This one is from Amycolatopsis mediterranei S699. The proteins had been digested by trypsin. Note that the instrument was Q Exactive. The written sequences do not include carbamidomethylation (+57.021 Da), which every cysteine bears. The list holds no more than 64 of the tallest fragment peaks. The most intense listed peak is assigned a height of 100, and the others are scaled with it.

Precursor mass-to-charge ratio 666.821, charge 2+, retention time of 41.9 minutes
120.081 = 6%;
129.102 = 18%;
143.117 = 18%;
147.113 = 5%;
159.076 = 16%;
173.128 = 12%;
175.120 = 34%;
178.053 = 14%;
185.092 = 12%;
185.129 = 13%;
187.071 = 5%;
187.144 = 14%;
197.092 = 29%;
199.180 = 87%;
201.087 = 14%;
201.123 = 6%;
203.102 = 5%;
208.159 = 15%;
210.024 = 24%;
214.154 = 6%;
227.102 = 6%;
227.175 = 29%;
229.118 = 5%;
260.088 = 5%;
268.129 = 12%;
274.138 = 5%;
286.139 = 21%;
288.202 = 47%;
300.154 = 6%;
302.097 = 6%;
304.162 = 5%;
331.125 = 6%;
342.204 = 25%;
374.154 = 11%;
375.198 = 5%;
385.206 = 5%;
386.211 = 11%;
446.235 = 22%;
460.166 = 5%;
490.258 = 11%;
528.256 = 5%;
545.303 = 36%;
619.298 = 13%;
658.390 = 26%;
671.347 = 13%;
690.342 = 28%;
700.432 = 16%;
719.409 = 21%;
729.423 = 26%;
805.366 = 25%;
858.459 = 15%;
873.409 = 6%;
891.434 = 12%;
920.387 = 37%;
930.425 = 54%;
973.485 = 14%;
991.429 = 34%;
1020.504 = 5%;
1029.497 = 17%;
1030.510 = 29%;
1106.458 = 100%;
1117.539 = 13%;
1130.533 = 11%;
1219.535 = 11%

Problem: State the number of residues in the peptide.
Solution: 12 residues.

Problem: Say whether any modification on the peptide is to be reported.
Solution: No, there is none to report.

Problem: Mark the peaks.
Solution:
y1 175.120
b2-H2O 185.092
b2 203.102
b3-H2O 286.139
y2 288.202
b4-H2O 385.206
y5 671.347
y7 873.409
y8 930.425
y9 1029.497
y10 1130.533

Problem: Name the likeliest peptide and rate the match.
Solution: TTTVGSDGYYLR
Confidence: highly likely

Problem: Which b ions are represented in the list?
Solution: b2.